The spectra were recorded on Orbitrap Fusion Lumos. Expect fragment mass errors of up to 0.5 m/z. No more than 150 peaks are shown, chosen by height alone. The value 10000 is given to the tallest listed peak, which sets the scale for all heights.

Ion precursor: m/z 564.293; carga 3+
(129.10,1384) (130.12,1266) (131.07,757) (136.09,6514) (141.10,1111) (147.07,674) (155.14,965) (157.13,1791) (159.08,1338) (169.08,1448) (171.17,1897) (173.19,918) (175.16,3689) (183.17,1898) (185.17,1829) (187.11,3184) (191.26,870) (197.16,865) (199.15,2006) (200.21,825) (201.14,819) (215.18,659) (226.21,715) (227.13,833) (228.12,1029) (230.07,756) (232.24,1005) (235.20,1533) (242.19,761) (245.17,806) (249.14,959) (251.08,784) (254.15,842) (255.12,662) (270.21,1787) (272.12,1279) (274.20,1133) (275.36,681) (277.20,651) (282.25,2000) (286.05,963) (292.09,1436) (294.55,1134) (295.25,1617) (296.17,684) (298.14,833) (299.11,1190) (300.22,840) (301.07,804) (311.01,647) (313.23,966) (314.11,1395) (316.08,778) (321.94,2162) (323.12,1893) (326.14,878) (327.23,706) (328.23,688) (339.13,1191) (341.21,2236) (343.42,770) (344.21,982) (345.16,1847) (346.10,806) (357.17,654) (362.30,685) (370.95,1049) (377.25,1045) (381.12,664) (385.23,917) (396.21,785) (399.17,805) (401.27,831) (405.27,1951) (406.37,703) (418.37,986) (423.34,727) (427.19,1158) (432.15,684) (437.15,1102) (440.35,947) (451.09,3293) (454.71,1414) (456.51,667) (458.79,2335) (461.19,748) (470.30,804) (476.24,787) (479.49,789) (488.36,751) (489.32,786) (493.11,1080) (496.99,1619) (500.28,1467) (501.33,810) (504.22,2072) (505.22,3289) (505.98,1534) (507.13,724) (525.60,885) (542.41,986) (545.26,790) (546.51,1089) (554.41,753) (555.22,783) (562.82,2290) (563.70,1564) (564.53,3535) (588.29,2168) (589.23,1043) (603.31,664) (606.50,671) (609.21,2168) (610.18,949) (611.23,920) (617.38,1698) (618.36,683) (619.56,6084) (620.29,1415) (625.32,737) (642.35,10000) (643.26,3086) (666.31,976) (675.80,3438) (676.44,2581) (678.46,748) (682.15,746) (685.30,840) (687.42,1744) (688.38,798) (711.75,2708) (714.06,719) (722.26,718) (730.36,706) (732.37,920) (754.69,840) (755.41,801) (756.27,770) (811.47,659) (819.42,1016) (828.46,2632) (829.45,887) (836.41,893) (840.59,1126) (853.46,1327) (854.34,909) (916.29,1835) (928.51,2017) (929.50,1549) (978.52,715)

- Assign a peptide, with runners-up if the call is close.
  - [Ammonia-loss]-QASALIDRPAPHFER, probability 0.99

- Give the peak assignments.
  155.14 a2
157.13 y1-H2O
175.16 y1
183.17 b2
242.19 a3
270.21 b3
341.21 b4
451.09 y11 3+ or y3
505.22 y8 2+
588.29 y4
589.23 y4 isotope
619.56 y10 2+
675.80 y11 2+
685.30 y5
853.46 y7
854.34 y7 isotope

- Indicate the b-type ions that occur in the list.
  b2, b3 and b4.